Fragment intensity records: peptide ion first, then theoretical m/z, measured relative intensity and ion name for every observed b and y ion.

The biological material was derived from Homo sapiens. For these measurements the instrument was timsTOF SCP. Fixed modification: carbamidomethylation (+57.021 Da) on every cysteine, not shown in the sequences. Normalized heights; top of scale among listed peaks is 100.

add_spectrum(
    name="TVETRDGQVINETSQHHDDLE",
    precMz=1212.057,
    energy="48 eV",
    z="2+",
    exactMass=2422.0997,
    data=[
    (587.315, 52.7, "b5+"),
    (628.257, 100.0, "y5+"),
    (702.342, 56.1, "b6+"),
    (759.363, 58.3, "b7+"),
    (765.316, 53.9, "y6+"),
    (980.407, 31.9, "y8+"),
    (1099.574, 51.7, "b10+")
]
)

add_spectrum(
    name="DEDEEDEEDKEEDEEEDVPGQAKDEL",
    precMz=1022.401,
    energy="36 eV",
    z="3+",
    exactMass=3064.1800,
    data=[
    (245.077, 26.1, "b2+"),
    (360.104, 24.6, "b3+"),
    (376.171, 23.5, "y3+"),
    (429.222, 39.2, "y8++"),
    (478.756, 32.2, "y9++"),
    (489.146, 27.3, "b4+"),
    (504.266, 10.9, "y4+"),
    (575.304, 19.8, "y5+"),
    (600.791, 2.3, "y11++"),
    (618.189, 2.8, "b5+"),
    (703.362, 16.0, "y6+"),
    (729.833, 44.0, "y13++"),
    (733.216, 9.6, "b6+"),
    (746.758, 12.2, "b12++"),
    (760.384, 17.7, "y7+"),
    (787.347, 23.8, "y14++"),
    (857.436, 100.0, "y8+"),
    (862.258, 14.4, "b7+"),
    (868.792, 20.3, "b14++"),
    (933.314, 32.4, "b15++"),
    (956.505, 11.6, "y9+"),
    (997.835, 19.0, "b16++"),
    (1037.950, 37.5, "y18++"),
    (1055.349, 25.8, "b17++"),
    (1071.532, 13.4, "y10+"),
    (1104.883, 40.5, "b18++"),
    (1245.949, 23.8, "b21++"),
    (1281.468, 22.3, "b22++"),
    (1289.028, 17.2, "y22++")
]
)

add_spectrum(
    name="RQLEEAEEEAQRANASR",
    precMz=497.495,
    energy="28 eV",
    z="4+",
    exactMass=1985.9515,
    data=[
    (264.150, 58.1, "b4++"),
    (285.167, 31.2, "b2+"),
    (333.188, 23.9, "y3+"),
    (337.688, 50.7, "y6++"),
    (398.251, 23.2, "b3+"),
    (437.236, 100.0, "y8++"),
    (447.231, 27.2, "y4+"),
    (501.757, 36.0, "y9++"),
    (518.268, 27.9, "y5+"),
    (527.294, 33.4, "b4+"),
    (566.279, 61.0, "y10++"),
    (630.800, 33.8, "y11++"),
    (656.336, 64.4, "b5+"),
    (657.302, 40.4, "b11++"),
    (666.319, 45.2, "y12++"),
    (727.373, 29.4, "b6+"),
    (730.840, 36.8, "y13++"),
    (795.361, 26.5, "y14++"),
    (856.416, 12.9, "b7+"),
    (985.458, 14.3, "b8+")
]
)

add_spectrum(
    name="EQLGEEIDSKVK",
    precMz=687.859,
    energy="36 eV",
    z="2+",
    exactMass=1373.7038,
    data=[
    (374.276, 30.3, "y3+"),
    (461.308, 100.0, "y4+"),
    (576.335, 23.4, "y5+"),
    (689.419, 45.1, "y6+"),
    (818.462, 28.0, "y7+"),
    (1004.526, 29.7, "y9+"),
    (1117.610, 32.6, "y10+")
]
)

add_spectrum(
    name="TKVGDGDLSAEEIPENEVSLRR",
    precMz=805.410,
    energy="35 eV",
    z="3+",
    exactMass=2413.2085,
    data=[
    (230.150, 47.5, "b2+"),
    (329.218, 100.0, "b3+"),
    (386.240, 63.1, "b4+"),
    (501.267, 70.0, "b5+"),
    (601.780, 85.0, "b12++"),
    (606.838, 92.5, "y10++"),
    (673.315, 46.2, "b7+"),
    (814.916, 45.0, "y14++"),
    (871.458, 69.4, "y15++"),
    (957.482, 34.4, "y17++"),
    (1043.506, 62.5, "y19++"),
    (1093.040, 58.7, "y20++"),
    (1212.670, 21.9, "y10+")
]
)

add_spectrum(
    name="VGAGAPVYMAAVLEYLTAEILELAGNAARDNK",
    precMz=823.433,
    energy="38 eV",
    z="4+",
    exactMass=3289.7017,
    data=[
    (285.156, 43.8, "b4+"),
    (356.193, 49.7, "b5+"),
    (453.246, 60.8, "b6+"),
    (532.284, 62.0, "y4+"),
    (552.314, 44.4, "b7+"),
    (579.797, 83.6, "y11++"),
    (603.321, 43.8, "y5+"),
    (636.339, 55.6, "y12++"),
    (674.358, 35.7, "y6+"),
    (692.881, 41.5, "y13++"),
    (715.377, 74.3, "b8+"),
    (757.402, 71.9, "y14++"),
    (788.401, 65.5, "y7+"),
    (792.921, 43.8, "y15++"),
    (843.444, 84.8, "y16++"),
    (845.422, 11.7, "y8+"),
    (846.418, 59.7, "b9+"),
    (899.987, 76.0, "y17++"),
    (916.460, 37.4, "y9+"),
    (917.455, 43.3, "b10+"),
    (981.518, 100.0, "y18++"),
    (988.492, 15.2, "b11+"),
    (1029.544, 70.2, "y10+"),
    (1046.039, 56.7, "y19++"),
    (1087.560, 45.0, "b12+"),
    (1102.582, 15.2, "y20++"),
    (1158.586, 33.3, "y11+"),
    (1223.153, 40.9, "y23++"),
    (1329.687, 40.9, "b14+"),
    (1513.797, 62.5, "y14+")
]
)